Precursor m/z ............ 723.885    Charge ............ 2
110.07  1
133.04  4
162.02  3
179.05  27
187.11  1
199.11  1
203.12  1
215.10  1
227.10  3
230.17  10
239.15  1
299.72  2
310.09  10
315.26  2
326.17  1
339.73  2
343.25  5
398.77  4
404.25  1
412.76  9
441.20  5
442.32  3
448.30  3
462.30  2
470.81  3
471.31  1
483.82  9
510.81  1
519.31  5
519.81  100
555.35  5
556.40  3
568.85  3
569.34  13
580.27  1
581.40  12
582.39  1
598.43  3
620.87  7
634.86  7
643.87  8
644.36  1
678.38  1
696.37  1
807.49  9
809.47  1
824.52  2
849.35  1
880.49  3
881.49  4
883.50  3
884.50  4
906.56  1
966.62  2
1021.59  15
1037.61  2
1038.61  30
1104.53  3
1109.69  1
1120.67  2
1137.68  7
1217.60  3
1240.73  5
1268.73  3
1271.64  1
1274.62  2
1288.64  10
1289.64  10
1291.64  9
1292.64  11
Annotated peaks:
179.05,y1
310.09,y2
849.35,y7
343.25,b1
442.32,b2
598.43,b3
824.52,b5
412.76,b5++
462.30,b6++
1038.61,b7
519.81,b7++
1137.68,b8
569.34,b8++
1268.73,b9
634.86,b9++
581.40,b3-NH3
807.49,b5-NH3
404.25,b5-NH3++
906.56,b6-NH3
1021.59,b7-NH3
510.81,b7-H2O++
315.26,a1
1109.69,a8
1240.73,a9
187.11,internal VD-CO
199.11,internal PE-CO
215.10,internal VD
227.10,internal PE
326.17,internal PEV
441.20,internal PEVD
133.04,imm(C(cam))
230.17,whole tag
Leading candidate: (tmt)-LVRPEVDVMC(cam) (99%)
Modified residues: a TMT 6/10/11-plex tag on the N-terminus and carbamidomethylation on C10; Calculated monoisotopic mass: 1445.7573 Da; Intensity explained: 68%; Protein match: Albumin (ALB, P02768); Taxon: Homo sapiens; Order not shown by the fragments: P4-E5

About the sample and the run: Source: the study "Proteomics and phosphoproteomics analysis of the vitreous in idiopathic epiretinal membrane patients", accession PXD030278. The biological material was derived from Homo sapiens. The sample: material: vitreous humor. Proteins were subjected to digestion with trypsin. Fragment spectra were generated by HCD and measured on Orbitrap Exploris 480.